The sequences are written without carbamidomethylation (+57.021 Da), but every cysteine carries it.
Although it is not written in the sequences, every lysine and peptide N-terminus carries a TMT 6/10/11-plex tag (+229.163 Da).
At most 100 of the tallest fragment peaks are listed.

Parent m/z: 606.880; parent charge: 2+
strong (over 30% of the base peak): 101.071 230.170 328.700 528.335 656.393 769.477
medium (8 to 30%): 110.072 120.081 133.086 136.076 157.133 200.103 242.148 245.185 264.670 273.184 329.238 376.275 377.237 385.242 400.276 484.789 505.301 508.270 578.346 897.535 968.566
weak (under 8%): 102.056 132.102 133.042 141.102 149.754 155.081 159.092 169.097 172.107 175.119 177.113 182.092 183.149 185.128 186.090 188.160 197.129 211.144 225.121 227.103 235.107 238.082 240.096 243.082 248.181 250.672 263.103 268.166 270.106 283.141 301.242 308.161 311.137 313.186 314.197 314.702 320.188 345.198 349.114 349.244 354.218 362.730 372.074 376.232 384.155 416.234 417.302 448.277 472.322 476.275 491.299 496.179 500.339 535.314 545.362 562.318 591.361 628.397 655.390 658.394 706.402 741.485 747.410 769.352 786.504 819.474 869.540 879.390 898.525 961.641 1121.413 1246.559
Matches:
1. VAQQLQALL [0.99]
Mods: only the fixed ones | Explained intensity: 41% | Bonds covered: 8 of 8 | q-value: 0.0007
What each peak is: 101.071 [immonium Q], 132.102 [y(1)], 230.170 [tag ion], 245.185 [y(2)], 301.242 [a(1)], 313.186 [internal LQA], 329.238 [b(1)], 400.276 [b(2)], 500.339 [a(3)], 528.335 [b(3)], 628.397 [a(4)], 656.393 [b(4)], 741.485 [a(5)], 769.477 [b(5)], 869.540 [a(6)], 897.535 [b(6)], 968.566 [b(7)]

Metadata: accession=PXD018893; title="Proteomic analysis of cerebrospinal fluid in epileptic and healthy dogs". The sample was obtained from Canis lupus familiaris. The sample: material: cerebrospinal fluid. Proteins were subjected to digestion with trypsin. Measured on Q Exactive Plus.